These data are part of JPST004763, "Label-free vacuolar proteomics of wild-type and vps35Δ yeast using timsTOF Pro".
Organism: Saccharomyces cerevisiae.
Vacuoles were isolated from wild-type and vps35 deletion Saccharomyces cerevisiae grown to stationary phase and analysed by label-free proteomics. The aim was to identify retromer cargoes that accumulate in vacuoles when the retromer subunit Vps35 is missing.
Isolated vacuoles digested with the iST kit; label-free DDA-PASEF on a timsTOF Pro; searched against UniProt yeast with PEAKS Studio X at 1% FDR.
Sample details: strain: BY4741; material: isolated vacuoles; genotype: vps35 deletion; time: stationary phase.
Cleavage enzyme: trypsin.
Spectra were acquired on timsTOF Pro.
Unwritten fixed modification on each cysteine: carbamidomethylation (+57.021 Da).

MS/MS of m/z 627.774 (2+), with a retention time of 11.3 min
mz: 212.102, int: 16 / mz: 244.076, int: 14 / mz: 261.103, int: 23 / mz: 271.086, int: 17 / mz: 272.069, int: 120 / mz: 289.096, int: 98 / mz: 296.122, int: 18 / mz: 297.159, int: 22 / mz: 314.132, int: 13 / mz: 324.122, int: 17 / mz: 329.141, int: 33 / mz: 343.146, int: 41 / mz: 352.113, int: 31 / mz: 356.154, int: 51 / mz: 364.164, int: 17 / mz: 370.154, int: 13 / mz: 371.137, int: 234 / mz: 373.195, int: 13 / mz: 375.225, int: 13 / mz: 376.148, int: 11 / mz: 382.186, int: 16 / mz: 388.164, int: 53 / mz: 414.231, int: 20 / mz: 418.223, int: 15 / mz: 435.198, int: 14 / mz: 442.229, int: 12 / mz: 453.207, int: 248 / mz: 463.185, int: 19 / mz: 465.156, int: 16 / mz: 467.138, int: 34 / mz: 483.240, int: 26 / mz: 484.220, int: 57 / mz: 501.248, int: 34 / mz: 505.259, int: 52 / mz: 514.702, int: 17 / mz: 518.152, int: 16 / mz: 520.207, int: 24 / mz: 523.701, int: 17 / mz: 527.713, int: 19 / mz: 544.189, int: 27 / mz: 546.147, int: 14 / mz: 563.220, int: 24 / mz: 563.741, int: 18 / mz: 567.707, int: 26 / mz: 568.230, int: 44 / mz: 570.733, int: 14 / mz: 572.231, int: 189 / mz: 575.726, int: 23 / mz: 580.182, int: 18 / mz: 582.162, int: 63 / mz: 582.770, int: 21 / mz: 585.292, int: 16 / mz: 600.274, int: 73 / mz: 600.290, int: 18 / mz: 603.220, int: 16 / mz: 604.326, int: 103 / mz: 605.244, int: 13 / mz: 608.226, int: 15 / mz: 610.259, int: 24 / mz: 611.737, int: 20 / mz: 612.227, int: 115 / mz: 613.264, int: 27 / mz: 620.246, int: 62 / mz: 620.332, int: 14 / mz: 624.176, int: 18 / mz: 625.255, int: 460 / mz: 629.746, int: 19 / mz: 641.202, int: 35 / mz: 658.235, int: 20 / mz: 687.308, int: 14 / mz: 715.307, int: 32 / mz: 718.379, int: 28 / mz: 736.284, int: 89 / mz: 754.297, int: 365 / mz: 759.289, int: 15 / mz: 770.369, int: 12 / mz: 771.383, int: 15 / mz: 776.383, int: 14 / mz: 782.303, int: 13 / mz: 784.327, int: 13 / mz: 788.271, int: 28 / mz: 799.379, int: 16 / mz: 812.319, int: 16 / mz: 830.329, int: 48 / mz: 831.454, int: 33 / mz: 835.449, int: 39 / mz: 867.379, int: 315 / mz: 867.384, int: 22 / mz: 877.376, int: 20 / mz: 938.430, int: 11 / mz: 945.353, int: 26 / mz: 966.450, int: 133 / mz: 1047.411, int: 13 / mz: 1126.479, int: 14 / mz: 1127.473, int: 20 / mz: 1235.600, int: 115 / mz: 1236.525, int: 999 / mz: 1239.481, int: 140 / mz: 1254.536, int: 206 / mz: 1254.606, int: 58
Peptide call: QCVLEGDYDR
Confidence: 0.99
Theoretical neutral mass: 1253.5347 Da; Bonds covered: 7 of 9; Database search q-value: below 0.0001; Protein's organism: Saccharomyces cerevisiae; Observed mass: 1253.533 Da; Order not shown by the fragments: Y8-R10
Fragment annotation: y3 +YDR (453.207), y4 +D (568.230), y5 +G (625.255), y6 +E (754.297), y7 +L (867.384), y8 +V (966.450), y9 +C (1126.479), y9++ (563.741), b2 +QC (289.096), b3 +V (388.164), b4 +L (501.248), b6 +EG (687.308), y3-H2O (435.198), y5-NH3 (608.226), y6-H2O (736.284), b2-H2O (271.086), b2-NH3 (272.069), b3-H2O (370.154), b3-NH3 (371.137), b4-H2O (483.240), b4-NH3 (484.220), b5-NH3 (613.264), b7-H2O (784.327), a2 (261.103), prec (1254.536), y9 iso1 (1127.473)